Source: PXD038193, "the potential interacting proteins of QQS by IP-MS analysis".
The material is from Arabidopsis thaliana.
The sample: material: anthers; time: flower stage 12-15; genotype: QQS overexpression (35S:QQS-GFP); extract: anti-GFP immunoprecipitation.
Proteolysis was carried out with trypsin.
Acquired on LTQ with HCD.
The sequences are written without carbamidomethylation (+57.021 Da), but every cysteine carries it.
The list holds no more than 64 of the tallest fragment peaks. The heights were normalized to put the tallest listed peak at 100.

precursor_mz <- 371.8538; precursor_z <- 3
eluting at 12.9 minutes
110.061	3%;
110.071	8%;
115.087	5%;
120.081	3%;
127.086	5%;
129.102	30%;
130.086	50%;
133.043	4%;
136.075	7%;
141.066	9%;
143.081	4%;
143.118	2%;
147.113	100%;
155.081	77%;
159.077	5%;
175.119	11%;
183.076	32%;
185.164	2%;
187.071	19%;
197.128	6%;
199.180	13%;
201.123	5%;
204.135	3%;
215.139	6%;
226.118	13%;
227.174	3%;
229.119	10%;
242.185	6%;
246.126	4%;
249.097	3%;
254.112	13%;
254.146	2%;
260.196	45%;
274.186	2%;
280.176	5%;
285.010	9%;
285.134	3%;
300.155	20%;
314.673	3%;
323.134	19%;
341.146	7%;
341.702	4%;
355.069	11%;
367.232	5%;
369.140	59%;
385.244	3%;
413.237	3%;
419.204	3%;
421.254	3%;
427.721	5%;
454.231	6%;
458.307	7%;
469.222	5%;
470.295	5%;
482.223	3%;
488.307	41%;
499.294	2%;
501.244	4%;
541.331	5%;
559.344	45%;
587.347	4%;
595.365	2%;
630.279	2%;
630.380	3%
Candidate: VCGN(deam)SHGLIR
Chance of being right: 50%
Explained peaks: y1 +R (175.119) | y4 +GLI (458.307) | y5 +H (595.365) | y6(2+) +S (341.702) | y8(2+) +GN(deam) (427.721) | immonium H (110.071) | immonium C(cam) (133.043)